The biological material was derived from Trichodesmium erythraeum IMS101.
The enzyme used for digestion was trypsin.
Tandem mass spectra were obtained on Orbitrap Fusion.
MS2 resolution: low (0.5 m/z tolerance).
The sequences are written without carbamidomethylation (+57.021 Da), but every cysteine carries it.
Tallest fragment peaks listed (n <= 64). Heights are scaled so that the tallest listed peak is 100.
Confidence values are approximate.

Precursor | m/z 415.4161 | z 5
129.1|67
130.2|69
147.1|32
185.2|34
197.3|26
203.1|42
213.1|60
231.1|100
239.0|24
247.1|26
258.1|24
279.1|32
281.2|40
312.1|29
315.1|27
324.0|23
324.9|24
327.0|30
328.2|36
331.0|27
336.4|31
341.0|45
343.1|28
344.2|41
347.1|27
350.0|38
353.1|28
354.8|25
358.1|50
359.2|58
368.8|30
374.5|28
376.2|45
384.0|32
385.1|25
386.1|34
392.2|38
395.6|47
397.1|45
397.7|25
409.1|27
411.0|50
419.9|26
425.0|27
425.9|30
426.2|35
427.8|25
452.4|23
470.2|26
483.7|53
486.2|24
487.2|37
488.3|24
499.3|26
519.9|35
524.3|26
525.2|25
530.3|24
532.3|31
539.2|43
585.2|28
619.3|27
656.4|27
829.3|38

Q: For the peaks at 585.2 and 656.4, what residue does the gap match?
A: The gap equals 71.2 and corresponds to alanine (A), which has a residue mass of 71.0.

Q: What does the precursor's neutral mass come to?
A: It comes to 2072.044 Da, via (m/z − 1.00728) × 5.

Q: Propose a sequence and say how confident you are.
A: VIHTYHTEGAGGGHAPDIIK (confidence 99%)

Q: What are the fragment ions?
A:
  129.1 y1-H2O
  147.1 y1
  185.2 a2
  213.1 b2
  376.2 b6 2+
  425.9 y8 2+
  427.8 b13 3+
  519.9 b9 2+
  585.2 y5
  656.4 y6

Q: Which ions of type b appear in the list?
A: b2, b6, b9 and b13.

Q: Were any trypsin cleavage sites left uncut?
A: Zero missed sites.

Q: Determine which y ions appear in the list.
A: y1, y5, y6 and y8.